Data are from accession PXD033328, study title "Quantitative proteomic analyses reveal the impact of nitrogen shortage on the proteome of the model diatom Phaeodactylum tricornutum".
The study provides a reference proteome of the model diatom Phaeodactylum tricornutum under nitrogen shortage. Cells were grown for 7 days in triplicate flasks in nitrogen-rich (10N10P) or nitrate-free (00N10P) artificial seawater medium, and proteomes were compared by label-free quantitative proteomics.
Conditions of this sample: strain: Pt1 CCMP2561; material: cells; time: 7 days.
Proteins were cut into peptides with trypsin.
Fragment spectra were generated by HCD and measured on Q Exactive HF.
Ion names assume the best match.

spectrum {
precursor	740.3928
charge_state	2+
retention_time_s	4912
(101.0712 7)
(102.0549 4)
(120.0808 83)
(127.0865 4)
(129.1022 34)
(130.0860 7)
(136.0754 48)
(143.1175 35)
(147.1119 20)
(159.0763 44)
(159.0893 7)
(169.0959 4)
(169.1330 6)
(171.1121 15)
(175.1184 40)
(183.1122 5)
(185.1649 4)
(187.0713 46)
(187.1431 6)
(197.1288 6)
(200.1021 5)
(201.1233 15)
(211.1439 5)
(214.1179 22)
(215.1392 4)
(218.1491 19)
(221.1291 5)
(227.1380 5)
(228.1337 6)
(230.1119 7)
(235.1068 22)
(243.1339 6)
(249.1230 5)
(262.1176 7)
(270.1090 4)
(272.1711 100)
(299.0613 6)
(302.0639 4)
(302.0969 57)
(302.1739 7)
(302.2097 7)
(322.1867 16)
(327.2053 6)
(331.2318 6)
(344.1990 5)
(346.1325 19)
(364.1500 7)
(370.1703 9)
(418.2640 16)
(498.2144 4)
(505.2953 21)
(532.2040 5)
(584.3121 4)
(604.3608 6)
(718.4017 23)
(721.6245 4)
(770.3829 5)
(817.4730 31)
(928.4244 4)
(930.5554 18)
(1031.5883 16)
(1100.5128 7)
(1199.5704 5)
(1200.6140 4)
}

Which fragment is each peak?
m/z 147.1119: y1
m/z 218.1491: y2
m/z 331.2318: y3
m/z 418.2640: y4
m/z 505.2953: y5
m/z 604.3608: y6
m/z 718.4017: y7
m/z 817.4730: y8
m/z 930.5554: y9
m/z 187.0713: b2
m/z 302.0969: b3
m/z 129.1022: y1-H2O
m/z 130.0860: y1-NH3
m/z 201.1233: y2-NH3
m/z 532.2040: b5-H2O
m/z 159.0763: a2
m/z 187.1431: int(TL-CO)
m/z 197.1288: int(TL-H2O)
m/z 214.1179: int(VN)
m/z 215.1392: int(TL)
m/z 221.1291: int(FT-CO)
m/z 249.1230: int(FT)
m/z 364.1500: int(DFT)
m/z 120.0808: imm. F

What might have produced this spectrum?
DADFTLVNVSSIAK, 0.90